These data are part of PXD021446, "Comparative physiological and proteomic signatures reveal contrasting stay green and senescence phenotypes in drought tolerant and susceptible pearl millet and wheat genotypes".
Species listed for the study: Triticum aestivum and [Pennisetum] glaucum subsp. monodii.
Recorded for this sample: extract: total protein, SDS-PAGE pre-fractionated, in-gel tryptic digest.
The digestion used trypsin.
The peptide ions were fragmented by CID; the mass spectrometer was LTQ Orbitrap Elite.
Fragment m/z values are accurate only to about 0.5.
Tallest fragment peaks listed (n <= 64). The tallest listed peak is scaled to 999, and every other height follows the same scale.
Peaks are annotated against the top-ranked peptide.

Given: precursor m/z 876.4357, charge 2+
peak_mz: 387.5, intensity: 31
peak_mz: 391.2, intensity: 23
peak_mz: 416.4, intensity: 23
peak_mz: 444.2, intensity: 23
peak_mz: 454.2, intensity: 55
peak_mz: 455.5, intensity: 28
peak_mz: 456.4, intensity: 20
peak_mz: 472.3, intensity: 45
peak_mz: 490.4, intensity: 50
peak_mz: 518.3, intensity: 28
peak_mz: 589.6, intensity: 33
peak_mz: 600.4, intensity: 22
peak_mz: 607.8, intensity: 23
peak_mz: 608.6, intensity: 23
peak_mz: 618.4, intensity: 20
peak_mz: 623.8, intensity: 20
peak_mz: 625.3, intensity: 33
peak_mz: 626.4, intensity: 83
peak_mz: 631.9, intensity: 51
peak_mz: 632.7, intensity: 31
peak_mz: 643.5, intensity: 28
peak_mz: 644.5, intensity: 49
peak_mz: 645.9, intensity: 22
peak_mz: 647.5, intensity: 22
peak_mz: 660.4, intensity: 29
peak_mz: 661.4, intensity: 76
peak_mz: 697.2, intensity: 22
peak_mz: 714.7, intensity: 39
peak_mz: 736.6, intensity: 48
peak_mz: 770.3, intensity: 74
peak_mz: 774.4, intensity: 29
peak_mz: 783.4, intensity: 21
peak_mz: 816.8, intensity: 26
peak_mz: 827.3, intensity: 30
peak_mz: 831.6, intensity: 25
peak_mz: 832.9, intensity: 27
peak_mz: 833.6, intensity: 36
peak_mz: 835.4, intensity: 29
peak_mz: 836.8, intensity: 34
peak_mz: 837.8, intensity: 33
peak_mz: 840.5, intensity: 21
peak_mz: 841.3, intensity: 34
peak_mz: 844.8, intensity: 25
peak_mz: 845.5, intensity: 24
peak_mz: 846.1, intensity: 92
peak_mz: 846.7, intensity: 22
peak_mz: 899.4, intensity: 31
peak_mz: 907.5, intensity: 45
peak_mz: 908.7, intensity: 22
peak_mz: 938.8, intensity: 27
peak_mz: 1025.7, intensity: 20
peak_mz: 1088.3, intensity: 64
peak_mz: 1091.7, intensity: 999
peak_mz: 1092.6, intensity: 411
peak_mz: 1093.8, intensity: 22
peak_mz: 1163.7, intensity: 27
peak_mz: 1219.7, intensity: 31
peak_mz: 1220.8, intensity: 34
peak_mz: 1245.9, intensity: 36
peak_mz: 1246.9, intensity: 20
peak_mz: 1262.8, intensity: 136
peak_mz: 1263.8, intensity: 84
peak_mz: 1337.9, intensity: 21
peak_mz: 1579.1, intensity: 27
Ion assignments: y3 at 387.5 | y4 at 518.3 | y5 at 589.6 | y6 at 736.6 | y9 at 1091.7 | y10 at 1262.8 | b4 at 391.2 | b5 at 490.4 | b6 at 661.4 | b10 at 1163.7 | y10-NH3 at 1245.9 | b5-H2O at 472.3 | b6-H2O at 643.5 | b6-NH3 at 644.5 | y9 13C at 1092.6 | y10-NH3 13C at 1246.9 | y10 13C at 1263.8
Match: STSDVK[Carbamyl]PEEFAMLVR
Conf.: probable
Other candidates: none
PTMs: carbamylation on K6
Error: +0.5 ppm
Intensity explained: 58%
Bond coverage: 7 of 14
Neutral mass: 1750.857 Da